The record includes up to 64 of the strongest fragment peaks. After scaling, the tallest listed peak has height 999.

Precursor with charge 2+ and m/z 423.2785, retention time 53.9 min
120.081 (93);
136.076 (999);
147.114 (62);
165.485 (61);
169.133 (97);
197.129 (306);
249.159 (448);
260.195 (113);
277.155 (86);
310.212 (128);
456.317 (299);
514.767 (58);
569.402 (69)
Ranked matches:
#1 YLIPVIK 0.95
Modifications: none
Formula: C43H72N8O9
Calculated mass: 844.5422 Da
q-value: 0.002
Residues the ladder does not order: Y1-L2, P4-V5
Interpreted peaks: 136.076 is imm Y, 147.114 is y1, 169.133 is internal-PV-CO, 197.129 is internal-PV, 249.159 is a2, 260.195 is y2, 277.155 is b2, 310.212 is internal-IPV, 456.317 is y4, 569.402 is y5

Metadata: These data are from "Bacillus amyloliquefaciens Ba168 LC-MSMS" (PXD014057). Organism of origin: Bacillus amyloliquefaciens. Recorded for this sample: strain: Ba168 (CGMCC 6462); material: culture supernatant proteins; medium: inorganic nitrogen medium (glucose, ammonium sulfate); time: 72 h; extract: ammonium sulfate precipitate, tryptic digest. Digestion was done with trypsin. The experiment used Q Exactive as its mass spectrometer.